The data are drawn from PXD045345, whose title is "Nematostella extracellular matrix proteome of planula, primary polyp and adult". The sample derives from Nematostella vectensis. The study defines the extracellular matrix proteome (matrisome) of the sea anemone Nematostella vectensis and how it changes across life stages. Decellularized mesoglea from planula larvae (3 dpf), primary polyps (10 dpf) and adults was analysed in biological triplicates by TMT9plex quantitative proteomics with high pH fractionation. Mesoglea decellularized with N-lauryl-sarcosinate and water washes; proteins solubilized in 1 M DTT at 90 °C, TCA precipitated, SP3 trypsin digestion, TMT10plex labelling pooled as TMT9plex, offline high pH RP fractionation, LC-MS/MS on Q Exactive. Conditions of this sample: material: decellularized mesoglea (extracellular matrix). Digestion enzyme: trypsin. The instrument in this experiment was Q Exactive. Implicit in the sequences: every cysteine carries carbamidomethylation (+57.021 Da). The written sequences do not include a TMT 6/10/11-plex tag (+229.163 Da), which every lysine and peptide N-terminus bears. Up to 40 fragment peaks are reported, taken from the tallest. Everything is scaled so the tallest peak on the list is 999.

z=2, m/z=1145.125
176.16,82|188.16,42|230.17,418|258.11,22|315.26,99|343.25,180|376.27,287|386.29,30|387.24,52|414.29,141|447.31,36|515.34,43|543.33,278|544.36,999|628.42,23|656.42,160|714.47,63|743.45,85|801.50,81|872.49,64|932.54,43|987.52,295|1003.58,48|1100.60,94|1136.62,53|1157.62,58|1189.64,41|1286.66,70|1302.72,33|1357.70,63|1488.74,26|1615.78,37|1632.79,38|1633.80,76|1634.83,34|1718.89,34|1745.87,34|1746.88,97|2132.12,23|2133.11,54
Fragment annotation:
- y1 +K, 376.27
- y2 +A, 447.31
- y3 +P, 544.36
- y5 +GI, 714.47
- y6 +S, 801.50
- y7 +M, 932.54
- y8 +A, 1003.58
- y10 +GE, 1189.64
- y11 +L, 1302.72
- b1 +L, 343.25
- b2 +A, 414.29
- b3 +E, 543.33
- b4 +L, 656.42
- b5 +S, 743.45
- b6 +E, 872.49
- b7 +D, 987.52
- b8 +L, 1100.60
- b9 +G, 1157.62
- b10 +E, 1286.66
- b11 +A, 1357.70
- b12 +M, 1488.74
- b14 +SG, 1632.79
- b15 +I, 1745.87
- a1, 315.26
- a2, 386.29
- a3, 515.34
- a4, 628.42
- internal GEA, 258.11
- cleaved tag, 230.17
Proposed peptide: LAELSEDLGEAMSGIPAK (99%)
Modified residues: only the fixed ones
Molecular formula: C94[13C]8H171N21[15N]2O33S
Matched intensity: 87%
Organism: Nematostella vectensis
Observed mass: 2288.235 Da